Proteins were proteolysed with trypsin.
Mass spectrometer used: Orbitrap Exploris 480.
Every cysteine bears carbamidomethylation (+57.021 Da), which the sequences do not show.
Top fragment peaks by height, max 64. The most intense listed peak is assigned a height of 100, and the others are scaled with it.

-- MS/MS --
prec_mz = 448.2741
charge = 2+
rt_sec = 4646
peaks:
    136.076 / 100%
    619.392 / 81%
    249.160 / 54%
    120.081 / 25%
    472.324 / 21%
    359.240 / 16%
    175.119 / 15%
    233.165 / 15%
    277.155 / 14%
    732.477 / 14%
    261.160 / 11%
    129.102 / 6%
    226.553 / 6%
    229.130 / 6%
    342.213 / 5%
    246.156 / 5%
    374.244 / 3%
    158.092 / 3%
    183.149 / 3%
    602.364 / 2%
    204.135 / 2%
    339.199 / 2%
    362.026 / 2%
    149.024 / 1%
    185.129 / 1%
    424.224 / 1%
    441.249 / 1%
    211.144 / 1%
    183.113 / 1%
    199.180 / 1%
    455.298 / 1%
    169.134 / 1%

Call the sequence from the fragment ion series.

Precursor m/z = 448.2741, charge = 2+, neutral mass = 894.534 Da.

y ladder, read from the C-terminal end, beginning with water plus a proton (19.018):
y1 175.119: +156.101 = R
y2 246.156: +71.037 = A
y3 359.240: +113.084 = L/I
y4 472.324: +113.084 = L/I
y5 619.392: +147.068 = F
y6 732.477: +113.085 = L/I
From the final y ion to the full peptide (MH+): 163.06 = Y

Take a proton (1.007) as the start and read the b series from the N-terminus:
b2 277.155: +276.148 = possibly L/I + Y (order not shown)
b3 424.224: +147.069 = F

With a calculated mass of 894.533 Da, YLFILAR is the matched peptide. The steps do not tell L from I, so the letters chosen there are not shown by the ladders.

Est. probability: 99%
Assigned peaks: y1 (175.119), y2 (246.156), y3 (359.240), y4 (472.324), y5 (619.392), y6 (732.477), b2 (277.155), b3 (424.224), y1-NH3 (158.092), y2-NH3 (229.130), y3-NH3 (342.213), y4-NH3 (455.298), y5-NH3 (602.364), a2 (249.160), internal LA (185.129), internal LF-CO (233.165), internal LF (261.160), internal LFI (374.244), imm F (120.081), imm Y (136.076)